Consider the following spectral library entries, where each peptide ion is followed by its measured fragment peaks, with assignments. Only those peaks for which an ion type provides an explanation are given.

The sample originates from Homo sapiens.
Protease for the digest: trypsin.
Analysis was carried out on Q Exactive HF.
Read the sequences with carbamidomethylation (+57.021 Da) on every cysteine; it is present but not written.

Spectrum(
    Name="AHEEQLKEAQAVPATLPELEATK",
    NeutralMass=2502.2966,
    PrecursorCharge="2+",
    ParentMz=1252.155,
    Mz=[129.102, 209.104, 248.161, 319.197, 338.148, 340.190, 448.241, 467.189, 540.267, 561.329, 595.248, 680.340, 708.333, 787.421, 836.427, 900.506, 947.455, 948.456, 965.478, 1036.504, 1037.509, 1164.572, 1169.645, 1235.612, 1268.726, 1317.662, 1318.655, 1334.676, 1339.744],
    relInt=[99, 231, 103, 178, 192, 116, 130, 144, 112, 135, 370, 94, 466, 999, 140, 161, 166, 215, 138, 200, 260, 166, 900, 262, 93, 138, 165, 591, 105],
    annotation=["y1-H2O", "b2", "y2", "y3", "b3", "int. LPE", "y4", "b4", "int. PELEA", "y5", "b5", "a6", "b6", "y7", "b7", "y8", "b8-H2O", "b8-NH3", "b8", "b9", "b9 iso1", "b10", "y11", "b11", "y12", "b12-NH3", "b12-NH3 iso1", "b12", "y13"]
)
How sure: very strong, 99%

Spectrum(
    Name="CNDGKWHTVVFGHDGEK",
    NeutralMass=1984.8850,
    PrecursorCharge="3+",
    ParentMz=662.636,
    Mz=[110.072, 120.081, 129.103, 130.087, 133.043, 147.113, 258.054, 275.081, 304.166, 333.178, 390.108, 448.209, 457.180, 491.201, 500.206, 585.266, 642.285, 656.632, 789.354, 798.897, 888.425, 898.376, 913.431, 987.496, 1088.537],
    relInt=[115, 65, 999, 64, 155, 105, 31, 40, 41, 69, 27, 37, 27, 36, 40, 45, 93, 35, 144, 27, 125, 26, 27, 60, 64],
    annotation=["imm. H", "imm. F", "y1-H2O", "y1-NH3", "a1", "y1", "b2-NH3", "b2", "int. VFG", "y3", "b3", "y4", "int. FGHD", "b8-H2O++", "b8++", "y5", "y6", "precursor-H2O+++", "y7", "y14++", "y8", "b7", "y16++", "y9", "y10"]
)
How sure: very strong, 99%